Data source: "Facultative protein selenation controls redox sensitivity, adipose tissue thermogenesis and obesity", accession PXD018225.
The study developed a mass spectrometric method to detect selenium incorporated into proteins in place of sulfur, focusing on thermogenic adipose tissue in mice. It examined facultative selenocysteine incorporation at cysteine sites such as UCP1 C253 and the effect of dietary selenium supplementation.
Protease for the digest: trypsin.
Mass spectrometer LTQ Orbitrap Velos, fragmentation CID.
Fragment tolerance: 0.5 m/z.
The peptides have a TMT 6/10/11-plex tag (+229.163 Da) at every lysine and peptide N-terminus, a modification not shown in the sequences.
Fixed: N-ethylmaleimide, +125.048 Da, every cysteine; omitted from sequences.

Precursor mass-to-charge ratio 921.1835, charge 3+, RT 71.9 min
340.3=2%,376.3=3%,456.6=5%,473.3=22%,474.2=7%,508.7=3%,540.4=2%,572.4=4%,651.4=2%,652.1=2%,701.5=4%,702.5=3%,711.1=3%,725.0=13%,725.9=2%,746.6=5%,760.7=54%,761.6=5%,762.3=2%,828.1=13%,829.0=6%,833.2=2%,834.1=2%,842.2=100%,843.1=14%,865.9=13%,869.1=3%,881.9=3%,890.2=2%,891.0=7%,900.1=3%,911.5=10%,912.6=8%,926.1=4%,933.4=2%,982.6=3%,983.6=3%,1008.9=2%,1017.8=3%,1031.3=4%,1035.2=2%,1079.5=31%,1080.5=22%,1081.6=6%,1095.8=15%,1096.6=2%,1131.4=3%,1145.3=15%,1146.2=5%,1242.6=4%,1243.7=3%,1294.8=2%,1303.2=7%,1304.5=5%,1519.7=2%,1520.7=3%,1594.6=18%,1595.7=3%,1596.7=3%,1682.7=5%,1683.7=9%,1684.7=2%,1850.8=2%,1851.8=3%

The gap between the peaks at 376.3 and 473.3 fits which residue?
The residue mass of proline (P) is 97.1, which matches the gap of 97.0.

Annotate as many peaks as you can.
y(1)+ (376.3), y(2)+ (473.3), y(2)+ iso1 (474.2), b(4)++ (508.7), y(8)++ (540.4), y(3)+ (572.4), b(7)++ (651.4), y(4)+ (701.5), b(8)++ (725.0), b(9)++ (760.7), b(10)++ (842.2), y(6)+ (911.5), y(6)+ iso1 (912.6), b(12)++ (926.1), y(7)+ (982.6), y(8)+ (1079.5), y(8)+ iso1 (1080.5), b(15)++ (1095.8), b(16)++ (1145.3), y(9)+ (1242.6), y(9)+ iso1 (1243.7), b(9)+ (1519.7), b(10)+ (1682.7), b(12)+ (1850.8)

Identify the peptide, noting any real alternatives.
SNCKPSTFAYPAPLEVPK (confident)